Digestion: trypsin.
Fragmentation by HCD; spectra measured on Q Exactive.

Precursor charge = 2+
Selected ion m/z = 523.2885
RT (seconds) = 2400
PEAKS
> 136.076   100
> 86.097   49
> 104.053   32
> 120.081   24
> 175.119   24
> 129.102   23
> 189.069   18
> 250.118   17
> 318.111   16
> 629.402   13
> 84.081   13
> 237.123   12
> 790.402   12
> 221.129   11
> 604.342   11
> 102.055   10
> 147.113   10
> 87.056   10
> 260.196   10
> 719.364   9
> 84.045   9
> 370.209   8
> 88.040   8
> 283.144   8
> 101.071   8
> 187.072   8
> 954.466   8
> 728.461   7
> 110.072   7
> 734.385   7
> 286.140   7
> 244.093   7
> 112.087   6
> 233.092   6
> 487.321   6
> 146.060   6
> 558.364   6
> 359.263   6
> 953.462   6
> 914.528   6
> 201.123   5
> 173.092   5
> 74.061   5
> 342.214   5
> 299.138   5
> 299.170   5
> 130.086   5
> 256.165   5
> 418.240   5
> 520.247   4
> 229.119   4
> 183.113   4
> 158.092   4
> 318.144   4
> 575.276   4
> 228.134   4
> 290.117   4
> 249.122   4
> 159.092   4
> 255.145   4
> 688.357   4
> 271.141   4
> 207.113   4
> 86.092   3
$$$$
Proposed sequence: MGEVAAGAVLK - 99%
Modified residues: none | Formula: C45H80N12O14S | Intensity explained: 39% | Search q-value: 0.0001 | Neutral mass: 1044.562 Da | Order not shown by the fragments: G7-A8
Peaks accounted for:
84.045: immonium E-18
84.081: immonium K-17
86.097: immonium L/I
102.055: immonium E
104.053: immonium M
129.102: y1-18
130.086: y1-17
147.113: y1
189.069: b2
228.134: internal-GAV
260.196: y2
271.141: internal-AAGA
286.140: internal-GEV
290.117: a3
299.170: internal-VAAG
318.111: b3
359.263: y3
487.321: y5
558.364: y6
629.402: y7
728.461: y8
914.528: y10